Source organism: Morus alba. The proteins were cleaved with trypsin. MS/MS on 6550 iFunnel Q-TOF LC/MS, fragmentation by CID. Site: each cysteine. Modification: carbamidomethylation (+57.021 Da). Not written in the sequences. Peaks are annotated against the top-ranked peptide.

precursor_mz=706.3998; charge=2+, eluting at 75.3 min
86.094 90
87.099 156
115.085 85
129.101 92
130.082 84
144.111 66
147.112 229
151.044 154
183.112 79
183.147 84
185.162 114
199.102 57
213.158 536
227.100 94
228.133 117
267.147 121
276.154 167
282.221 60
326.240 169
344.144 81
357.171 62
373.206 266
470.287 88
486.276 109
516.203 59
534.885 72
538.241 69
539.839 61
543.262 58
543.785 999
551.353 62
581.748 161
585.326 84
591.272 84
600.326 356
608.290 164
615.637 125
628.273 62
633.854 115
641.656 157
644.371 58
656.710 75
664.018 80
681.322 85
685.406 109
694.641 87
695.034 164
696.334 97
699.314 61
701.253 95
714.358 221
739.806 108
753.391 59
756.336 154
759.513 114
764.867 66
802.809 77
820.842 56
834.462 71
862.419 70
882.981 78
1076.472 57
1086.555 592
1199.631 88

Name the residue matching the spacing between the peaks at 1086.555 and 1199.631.
Spacing 113.076 -> leucine or isoleucine (L/I), residue mass 113.084.

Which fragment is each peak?
543.785 -> y9^2, 1086.555 -> y9, 213.158 -> b2, 600.326 -> y5, 373.206 -> y3, 147.112 -> y1, 326.240 -> b3, 276.154 -> y2, 228.133 -> int. NL, 185.162 -> a2, 227.100 -> int. PE, 129.101 -> y1-H2O, 86.094 -> immonium L/I, 1199.631 -> y10, 551.353 -> b5

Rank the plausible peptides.
LVLPQFNNLPEK (0.99)

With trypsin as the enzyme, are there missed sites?
Count: 0.